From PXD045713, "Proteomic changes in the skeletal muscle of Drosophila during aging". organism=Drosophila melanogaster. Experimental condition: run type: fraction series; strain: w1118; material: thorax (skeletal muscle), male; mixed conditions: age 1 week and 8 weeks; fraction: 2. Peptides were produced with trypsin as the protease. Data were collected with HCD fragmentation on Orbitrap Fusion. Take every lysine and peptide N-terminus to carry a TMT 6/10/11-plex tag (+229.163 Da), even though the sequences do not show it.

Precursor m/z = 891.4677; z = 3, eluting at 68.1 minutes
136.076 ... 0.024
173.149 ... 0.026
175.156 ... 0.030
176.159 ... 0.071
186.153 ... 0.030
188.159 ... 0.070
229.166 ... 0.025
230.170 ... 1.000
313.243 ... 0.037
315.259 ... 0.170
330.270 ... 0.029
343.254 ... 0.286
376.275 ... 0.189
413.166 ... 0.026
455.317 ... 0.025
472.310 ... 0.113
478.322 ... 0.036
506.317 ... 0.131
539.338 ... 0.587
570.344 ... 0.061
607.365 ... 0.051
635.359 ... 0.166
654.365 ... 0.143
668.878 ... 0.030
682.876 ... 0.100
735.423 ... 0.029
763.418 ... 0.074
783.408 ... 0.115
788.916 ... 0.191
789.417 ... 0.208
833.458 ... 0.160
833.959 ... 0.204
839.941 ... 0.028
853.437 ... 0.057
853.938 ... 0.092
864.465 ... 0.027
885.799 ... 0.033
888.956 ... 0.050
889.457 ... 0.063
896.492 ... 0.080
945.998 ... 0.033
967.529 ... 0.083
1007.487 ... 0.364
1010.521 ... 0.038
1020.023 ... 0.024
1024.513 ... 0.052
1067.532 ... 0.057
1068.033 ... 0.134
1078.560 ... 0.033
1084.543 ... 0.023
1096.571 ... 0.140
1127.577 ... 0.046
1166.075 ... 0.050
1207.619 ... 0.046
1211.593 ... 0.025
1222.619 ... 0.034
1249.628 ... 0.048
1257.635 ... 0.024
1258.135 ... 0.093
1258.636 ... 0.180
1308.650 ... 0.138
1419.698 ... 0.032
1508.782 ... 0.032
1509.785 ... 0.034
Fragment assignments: 376.275 y1 +K | 539.338 y2 +Y | 654.365 y3 +D | 783.408 y4 +E | 896.492 y5 +L | 967.529 y6 +A | 1096.571 y7 +E | 1211.593 y8 +D | 1308.650 y9 +P | 833.458 y10++ +K | 343.254 b1 +L | 506.317 b2 +Y | 635.359 b3 +E | 763.418 b4 +Q | 1007.487 b6 +ED | 682.876 b7++ +K | 788.916 b9++ +PD | 853.437 b10++ +E | 888.956 b11++ +A | 1067.532 b14++ +LED | 1078.560 y7-H2O | 1010.521 y13-H2O++ | 315.259 a1 | 478.322 a2 | 607.365 a3 | 735.423 a4 | 885.799 parent-NH3+++ | 413.166 PDEA internal | 455.317 KP internal | 570.344 DKP internal | 136.076 Imm-Y | 230.170 tag ion | 789.417 b9++ isotope | 833.959 y10++ isotope | 853.938 b10++ isotope | 889.457 b11++ isotope | 1068.033 b14++ isotope
Proposed peptide: LYEQEDKPDEALEDYK 99%
Mods: only the fixed ones
Formula: C111[13C]12H189N22[15N]3O40
Explained intensity: 81%
Bond coverage: 14 of 15
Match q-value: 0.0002
Organism: Drosophila melanogaster
Stretches of unproven order: E5-D6